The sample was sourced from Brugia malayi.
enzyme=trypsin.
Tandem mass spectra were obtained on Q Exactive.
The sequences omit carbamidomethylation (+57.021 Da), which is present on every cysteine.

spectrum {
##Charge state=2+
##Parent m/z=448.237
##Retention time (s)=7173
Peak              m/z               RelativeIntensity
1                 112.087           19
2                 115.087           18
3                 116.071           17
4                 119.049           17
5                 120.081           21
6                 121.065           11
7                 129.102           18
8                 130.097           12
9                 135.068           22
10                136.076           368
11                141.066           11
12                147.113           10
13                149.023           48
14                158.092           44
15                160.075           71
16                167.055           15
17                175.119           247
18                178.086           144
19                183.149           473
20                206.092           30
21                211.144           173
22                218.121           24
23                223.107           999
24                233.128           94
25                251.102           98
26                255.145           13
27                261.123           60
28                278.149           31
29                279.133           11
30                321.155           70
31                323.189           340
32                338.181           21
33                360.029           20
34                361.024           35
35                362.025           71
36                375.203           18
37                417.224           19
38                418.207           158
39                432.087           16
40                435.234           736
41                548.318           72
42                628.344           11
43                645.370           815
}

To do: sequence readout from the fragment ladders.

Neutral mass 894.459 Da (precursor m/z 448.237, 2+).

The y ladder begins at 19.018 (water plus a proton) and is read from the C-terminus:
y1 175.119: +156.101 = R
y2 338.181: +163.062 = Y
y3 435.234: +97.053 = P
y4 548.318: +113.084 = L/I
y5 645.370: +97.052 = P
Step from the final y ion to the whole peptide (MH+): 250.10 = a gap that may be S + Y (this step gives no order)

Reading, N- to C-terminus: (250.10 Da)PLPYR (unresolved stretches are given as masses). I and L are not distinguished.

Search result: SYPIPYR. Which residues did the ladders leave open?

- SY: calculated 250.095, observed 250.10
The whole peptide comes to 894.460 Da, against 894.459 measured.

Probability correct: 0.99
Annotated peaks: 112.09 is imm R-NH3 | 136.08 is imm Y | 158.09 is y1-NH3 | 175.12 is y1 | 183.15 is int(PI-CO) | 211.14 is int(PI) | 223.11 is a2 | 233.13 is int(YP-CO) | 251.10 is b2 | 261.12 is int(YP) | 321.16 is y2-NH3 | 323.19 is y5 2+ | 338.18 is y2 | 417.22 is y3-H2O | 418.21 is y3-NH3 | 435.23 is y3 | 548.32 is y4 | 628.34 is y5-NH3 | 645.37 is y5